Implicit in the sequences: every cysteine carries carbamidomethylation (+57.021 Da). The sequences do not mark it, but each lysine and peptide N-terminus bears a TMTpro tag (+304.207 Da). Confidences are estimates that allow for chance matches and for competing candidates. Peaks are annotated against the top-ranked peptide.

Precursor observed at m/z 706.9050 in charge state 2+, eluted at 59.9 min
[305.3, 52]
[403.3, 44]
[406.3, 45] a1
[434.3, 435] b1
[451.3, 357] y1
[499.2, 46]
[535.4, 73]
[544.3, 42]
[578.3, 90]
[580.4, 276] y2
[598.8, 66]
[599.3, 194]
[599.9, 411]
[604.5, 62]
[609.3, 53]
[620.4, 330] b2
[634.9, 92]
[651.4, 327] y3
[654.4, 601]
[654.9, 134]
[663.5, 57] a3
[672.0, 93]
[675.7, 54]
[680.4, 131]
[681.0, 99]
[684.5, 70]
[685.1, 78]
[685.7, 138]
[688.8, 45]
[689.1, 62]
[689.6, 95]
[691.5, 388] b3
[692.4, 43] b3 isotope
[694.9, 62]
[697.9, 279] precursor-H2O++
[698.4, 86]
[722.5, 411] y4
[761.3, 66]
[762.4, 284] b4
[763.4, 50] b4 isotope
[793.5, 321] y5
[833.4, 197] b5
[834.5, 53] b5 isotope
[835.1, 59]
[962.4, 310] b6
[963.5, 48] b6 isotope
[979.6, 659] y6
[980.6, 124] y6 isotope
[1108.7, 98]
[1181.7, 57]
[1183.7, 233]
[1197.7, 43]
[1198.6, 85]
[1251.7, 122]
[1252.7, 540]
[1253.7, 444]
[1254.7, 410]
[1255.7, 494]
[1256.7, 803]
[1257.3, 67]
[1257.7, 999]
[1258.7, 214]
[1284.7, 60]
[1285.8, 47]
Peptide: EWAAAEK
ID confidence: very high, 99%
Formula: C52[13C]14H103N11[15N]4O18
Monoisotopic mass: 1411.7957 Da
Mass error: -0.2 ppm
Bonds covered: 6 of 6
Measured neutral mass: 1411.795 Da
Termini: one end was not made by the enzyme

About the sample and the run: The sample is from Streptomyces formicae. Recorded for this sample: material: whole-cell biomass; medium: SFM agar; time: 5 days growth. The protease here was trypsin. Fragmentation was carried out by CID, with Orbitrap Eclipse as the instrument. Expect fragment mass errors of up to 0.5 m/z.